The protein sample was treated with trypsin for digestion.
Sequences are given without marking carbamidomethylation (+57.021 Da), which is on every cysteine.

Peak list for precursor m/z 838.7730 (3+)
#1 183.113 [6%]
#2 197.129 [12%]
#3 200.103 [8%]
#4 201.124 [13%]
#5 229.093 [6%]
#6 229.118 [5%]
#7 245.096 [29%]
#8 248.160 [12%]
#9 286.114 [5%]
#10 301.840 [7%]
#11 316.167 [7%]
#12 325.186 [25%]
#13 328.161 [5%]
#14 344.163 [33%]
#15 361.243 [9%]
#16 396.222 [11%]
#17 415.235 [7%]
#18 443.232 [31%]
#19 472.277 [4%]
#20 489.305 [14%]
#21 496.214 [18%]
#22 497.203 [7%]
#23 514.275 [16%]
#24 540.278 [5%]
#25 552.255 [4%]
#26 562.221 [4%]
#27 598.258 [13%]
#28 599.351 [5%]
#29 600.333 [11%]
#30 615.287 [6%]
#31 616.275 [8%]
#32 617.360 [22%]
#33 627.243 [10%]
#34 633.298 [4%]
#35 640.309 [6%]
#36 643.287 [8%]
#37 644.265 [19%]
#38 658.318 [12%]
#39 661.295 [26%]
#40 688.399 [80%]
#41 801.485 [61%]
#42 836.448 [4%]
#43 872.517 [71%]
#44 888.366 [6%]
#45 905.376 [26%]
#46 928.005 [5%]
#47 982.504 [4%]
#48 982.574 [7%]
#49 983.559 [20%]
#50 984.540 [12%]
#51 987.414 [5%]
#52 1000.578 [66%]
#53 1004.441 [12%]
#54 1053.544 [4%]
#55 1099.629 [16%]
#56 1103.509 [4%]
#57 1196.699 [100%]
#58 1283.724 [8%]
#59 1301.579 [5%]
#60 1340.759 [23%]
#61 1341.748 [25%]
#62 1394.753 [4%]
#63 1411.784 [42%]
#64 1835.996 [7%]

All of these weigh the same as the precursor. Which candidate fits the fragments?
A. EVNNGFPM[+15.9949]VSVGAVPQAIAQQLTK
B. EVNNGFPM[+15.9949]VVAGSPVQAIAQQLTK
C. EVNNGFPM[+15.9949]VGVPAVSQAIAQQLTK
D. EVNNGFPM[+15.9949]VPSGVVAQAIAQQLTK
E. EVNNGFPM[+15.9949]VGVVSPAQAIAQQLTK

Answer: B, EVNNGFPM[+15.9949]VVAGSPVQAIAQQLTK. Matched b and y ions stand at 13 for A, 18 for B, 12 for C, 12 for D and 12 for E.

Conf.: 0.99
Peak annotations: y2 = 248.160, y3 = 361.243, y4 = 489.305, y5 = 617.360, y6 = 688.399, y7 = 801.485, y8 = 872.517, y9 = 1000.578, y10 = 1099.629, y11 = 1196.699, y12 = 1283.724, y13 = 1340.759, y14 = 1411.784, b2 = 229.118, b6 = 661.295, b8 = 905.376, b9 = 1004.441, b10 = 1103.509, y4-NH3 = 472.277, y5-H2O = 599.351, y5-NH3 = 600.333, y9-H2O = 982.574, y9-NH3 = 983.559, y14-NH3 = 1394.753, y18-H2O = 1835.996, b5-H2O = 496.214, b5-NH3 = 497.203, b6-H2O = 643.287, b6-NH3 = 644.265, b8-NH3 = 888.366, b9-NH3 = 987.414, b13-NH3 = 1301.579, a2 = 201.124, a6 = 633.298, int(PV) = 197.129, int(QA) = 200.103, int(NN) = 229.093, int(PM[+15.9949]) = 245.096, int(NNG) = 286.114, int(PVQ) = 325.186, int(VNN) = 328.161, int(PM[+15.9949]V) = 344.163, int(PVQA) = 396.222, int(PM[+15.9949]VV) = 443.232